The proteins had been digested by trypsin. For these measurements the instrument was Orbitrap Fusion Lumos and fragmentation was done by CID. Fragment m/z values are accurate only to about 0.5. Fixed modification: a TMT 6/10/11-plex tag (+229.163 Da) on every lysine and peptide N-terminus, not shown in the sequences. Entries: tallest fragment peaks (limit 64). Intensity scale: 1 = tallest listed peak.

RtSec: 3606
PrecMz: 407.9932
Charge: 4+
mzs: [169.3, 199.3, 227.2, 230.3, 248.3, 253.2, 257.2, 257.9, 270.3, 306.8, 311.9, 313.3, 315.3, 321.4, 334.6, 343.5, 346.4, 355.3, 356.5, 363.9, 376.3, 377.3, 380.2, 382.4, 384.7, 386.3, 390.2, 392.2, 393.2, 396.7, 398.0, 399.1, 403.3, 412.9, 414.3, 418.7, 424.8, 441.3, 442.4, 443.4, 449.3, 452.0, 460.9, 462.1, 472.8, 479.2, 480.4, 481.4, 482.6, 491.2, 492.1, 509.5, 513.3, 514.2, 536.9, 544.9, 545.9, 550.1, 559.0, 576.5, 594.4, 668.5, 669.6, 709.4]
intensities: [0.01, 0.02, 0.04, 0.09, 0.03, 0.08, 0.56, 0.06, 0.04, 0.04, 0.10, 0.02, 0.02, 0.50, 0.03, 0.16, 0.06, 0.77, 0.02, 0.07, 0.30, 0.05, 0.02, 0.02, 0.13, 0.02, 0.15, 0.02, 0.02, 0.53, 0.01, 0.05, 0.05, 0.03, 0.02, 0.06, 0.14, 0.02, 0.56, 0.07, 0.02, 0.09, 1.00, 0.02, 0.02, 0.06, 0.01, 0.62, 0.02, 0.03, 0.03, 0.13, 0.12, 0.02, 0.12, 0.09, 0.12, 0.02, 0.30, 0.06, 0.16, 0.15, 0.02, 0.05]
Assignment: LVPEHDPVHK
Confidence in the match: very strong, 99%
Next best: nothing close
Bonds covered: 8 of 9; Precursor neutral mass: 1627.944 Da; Residues the ladder does not order: L1-V2
Labelled peaks: 257.2 -> y2++, 306.8 -> y3++, 315.3 -> a1, 321.4 -> y6+++, 355.3 -> y4++, 376.3 -> y1, 377.3 -> y1 M+1, 396.7 -> y8+++, 403.3 -> b5++, 412.9 -> y5++, 414.3 -> a2, 442.4 -> b2, 443.4 -> b2 M+1, 452.0 -> b6-H2O++, 460.9 -> b6++, 481.4 -> y6++, 509.5 -> b7++, 513.3 -> y2, 514.2 -> y2 M+1, 536.9 -> y7-H2O++, 545.9 -> y7++, 559.0 -> b8++, 594.4 -> y8++ or y3-H2O, 668.5 -> b4, 669.6 -> b4 M+1